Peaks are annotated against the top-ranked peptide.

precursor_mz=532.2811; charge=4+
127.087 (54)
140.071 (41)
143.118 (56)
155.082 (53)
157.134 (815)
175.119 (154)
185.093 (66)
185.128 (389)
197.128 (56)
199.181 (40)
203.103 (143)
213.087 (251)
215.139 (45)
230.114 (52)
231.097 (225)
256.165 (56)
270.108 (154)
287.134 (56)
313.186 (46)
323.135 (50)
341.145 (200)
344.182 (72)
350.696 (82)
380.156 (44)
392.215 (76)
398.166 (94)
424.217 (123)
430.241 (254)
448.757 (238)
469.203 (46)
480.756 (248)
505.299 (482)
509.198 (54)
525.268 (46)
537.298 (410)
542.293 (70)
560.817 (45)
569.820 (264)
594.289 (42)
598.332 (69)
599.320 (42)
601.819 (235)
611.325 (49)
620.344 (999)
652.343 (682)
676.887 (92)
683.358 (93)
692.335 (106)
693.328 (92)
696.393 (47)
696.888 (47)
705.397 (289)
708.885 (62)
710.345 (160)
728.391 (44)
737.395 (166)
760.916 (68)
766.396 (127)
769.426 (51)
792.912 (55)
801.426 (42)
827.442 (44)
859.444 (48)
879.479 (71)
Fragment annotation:
- y11-CH4SO++, 620.344
- a2+, 157.134
- y11++, 652.343
- y9-CH4SO++, 505.299
- y9++, 537.298
- b2+, 185.128
- y13-CH4SO++, 705.397
- y10-CH4SO++, 569.820
- y4+, 430.241
- PD internal, 213.087
- y8++, 480.756
- y8-CH4SO++, 448.757
- y10++, 601.819
- TE internal, 231.097
- PDQ internal, 341.145
- y13++, 737.395
- b8+, 710.345
- y1+, 175.119
- GPD internal, 270.108
- TE-CO internal, 203.103
- y7++, 424.217
- b8-H2O+, 692.335
- GPDQ internal, 398.166
- y6-NH3+, 683.358
- y12-CH4SO++, 676.887
- y6++, 350.696
- y7-CH4SO++, 392.215
- ITE internal, 344.182
- PS internal, 185.093
- y12++, 708.885
- b3+, 256.165
- IT-H2O internal, 197.128
- y14-NH3++, 792.912
- GP-CO internal, 127.087
- GP internal, 155.082
- y14-CH4SO++, 769.426
- b6+, 525.268
- b4+, 313.186
- IT internal, 215.139
- y13-H2O++, 728.391
- y14++, 801.426
Ranking:
1. ALAGPDQGITEILM(+15.99)NRPSAR, probability 99%
Mods: oxidation on M14 | Formula: C89H152N28O30S | Precursor error: +0.1 ppm | Share of listed intensity explained: 86% | From protein: Enoyl-CoA hydratase domain-containing protein 2, mitochondrial (ECHDC2, Q86YB7) | Protein positions: 34-53 | Protein's organism: Homo sapiens

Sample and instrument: Sample source (organism): Homo sapiens. Enzyme: trypsin. Fragmentation by HCD.